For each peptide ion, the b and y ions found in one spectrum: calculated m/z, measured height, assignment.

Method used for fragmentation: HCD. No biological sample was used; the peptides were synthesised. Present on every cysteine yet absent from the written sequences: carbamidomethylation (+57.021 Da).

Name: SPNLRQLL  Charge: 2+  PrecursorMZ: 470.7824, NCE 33
m/z=132.102, I=18 "y1"
m/z=185.092, I=24 "b2"
m/z=245.186, I=7 "y2"
m/z=284.664, I=2 "b5(2+)"
m/z=299.135, I=4 "b3"
m/z=348.693, I=18 "b6(2+)"
m/z=405.235, I=3 "b7(2+)"
m/z=412.219, I=2 "b4"
m/z=427.266, I=42 "y7(2+)"
m/z=529.346, I=28 "y4"
m/z=568.320, I=14 "b5"
m/z=642.430, I=39 "y5"
m/z=696.379, I=26 "b6"
m/z=756.473, I=100 "y6"
m/z=809.463, I=10 "b7"
m/z=853.525, I=10 "y7"

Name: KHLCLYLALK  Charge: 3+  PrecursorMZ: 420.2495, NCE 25
m/z=147.113, I=30 "y1"
m/z=166.121, I=1 "y3(2+)"
m/z=190.126, I=2 "b3(2+)"
m/z=222.663, I=8 "y4(2+)"
m/z=260.197, I=26 "y2"
m/z=266.161, I=7 "b2"
m/z=270.142, I=13 "b4(2+)"
m/z=304.194, I=10 "y5(2+)"
m/z=326.684, I=18 "b5(2+)"
m/z=331.234, I=58 "y3"
m/z=360.736, I=2 "y6(2+)"
m/z=379.245, I=10 "b3"
m/z=408.215, I=17 "b6(2+)"
m/z=440.752, I=9 "y7(2+)"
m/z=444.318, I=100 "y4"
m/z=464.757, I=10 "b7(2+)"
m/z=497.294, I=4 "y8(2+)"
m/z=500.276, I=8 "b8(2+)"
m/z=539.276, I=21 "b4"
m/z=556.818, I=1 "b9(2+)"
m/z=565.823, I=4 "y9(2+)"
m/z=607.381, I=76 "y5"
m/z=652.360, I=26 "b5"
m/z=720.465, I=18 "y6"
m/z=815.423, I=14 "b6"
m/z=880.496, I=3 "y7"
m/z=928.507, I=3 "b7"
m/z=999.544, I=8 "b8"

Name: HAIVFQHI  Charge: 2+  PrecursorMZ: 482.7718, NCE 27
m/z=132.102, I=96 "y1"
m/z=209.103, I=77 "b2"
m/z=269.161, I=38 "y2"
m/z=322.182, I=19 "y5(2+)"
m/z=322.187, I=19 "b3"
m/z=417.224, I=100 "b7(2+)"
m/z=421.256, I=21 "b4"
m/z=696.383, I=47 "b6"
m/z=756.440, I=27 "y6"
m/z=827.477, I=26 "y7"

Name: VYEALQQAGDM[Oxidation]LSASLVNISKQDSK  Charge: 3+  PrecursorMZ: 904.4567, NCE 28
m/z=147.113, I=7 "y1"
m/z=234.145, I=34 "y2"
m/z=263.139, I=79 "b2"
m/z=349.172, I=11 "y3"
m/z=392.182, I=61 "b3"
m/z=463.219, I=58 "b4"
m/z=477.230, I=32 "y4"
m/z=576.303, I=31 "b5"
m/z=605.325, I=14 "y5"
m/z=609.838, I=7 "y11(2+)"
m/z=645.357, I=6 "y12(2+)"
m/z=688.873, I=5 "y13(2+)"
m/z=692.357, I=41 "y6"
m/z=704.361, I=15 "b6"
m/z=745.415, I=4 "y14(2+)"
m/z=805.441, I=11 "y7"
m/z=818.932, I=17 "y15(2+)"
m/z=832.420, I=14 "b7"
m/z=876.446, I=12 "y16(2+)"
m/z=903.457, I=14 "b8"
m/z=904.957, I=100 "y17(2+)"
m/z=919.484, I=41 "y8"
m/z=940.475, I=83 "y18(2+)"
m/z=1004.504, I=49 "y19(2+)"
m/z=1018.553, I=27 "y9"
m/z=1068.534, I=52 "y20(2+)"
m/z=1075.505, I=4 "b10"
m/z=1125.076, I=37 "y21(2+)"
m/z=1131.637, I=12 "y10"
m/z=1160.594, I=27 "y22(2+)"
m/z=1218.669, I=21 "y11"
m/z=1225.116, I=20 "y23(2+)"
m/z=1289.706, I=18 "y12"
m/z=1306.647, I=4 "y24(2+)"
m/z=1376.738, I=19 "y13"
m/z=1489.822, I=5 "y14"
m/z=1636.857, I=4 "y15"

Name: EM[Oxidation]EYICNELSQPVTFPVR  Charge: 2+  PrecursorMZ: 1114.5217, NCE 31
m/z=175.119, I=15 "y1"
m/z=274.187, I=2 "y2"
m/z=277.085, I=18 "b2"
m/z=371.240, I=58 "y3"
m/z=406.128, I=18 "b3"
m/z=518.309, I=23 "y4"
m/z=569.191, I=15 "b4"
m/z=619.356, I=27 "y5"
m/z=682.275, I=7 "b5"
m/z=718.425, I=4 "y6"
m/z=815.477, I=100 "y7"
m/z=842.306, I=2 "b6"
m/z=943.536, I=18 "y8"
m/z=1030.568, I=42 "y9"
m/z=1085.391, I=3 "b8"
m/z=1143.652, I=29 "y10"
m/z=1272.695, I=11 "y11"
m/z=1386.738, I=20 "y12"
m/z=1546.768, I=46 "y13"
m/z=1659.852, I=20 "y14"
m/z=1822.916, I=4 "y15"

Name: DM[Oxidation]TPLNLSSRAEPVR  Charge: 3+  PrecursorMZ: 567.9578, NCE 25
m/z=175.119, I=1 "y1"
m/z=263.070, I=28 "b2"
m/z=364.117, I=15 "b3"
m/z=371.240, I=2 "y3"
m/z=407.730, I=1 "y7(2+)"
m/z=451.246, I=4 "y8(2+)"
m/z=500.283, I=1 "y4"
m/z=507.788, I=3 "y9(2+)"
m/z=564.810, I=7 "y10(2+)"
m/z=621.352, I=4 "y11(2+)"
m/z=666.317, I=1 "b12(2+)"
m/z=669.878, I=100 "y12(2+)"
m/z=720.402, I=51 "y13(2+)"
m/z=801.381, I=1 "b7"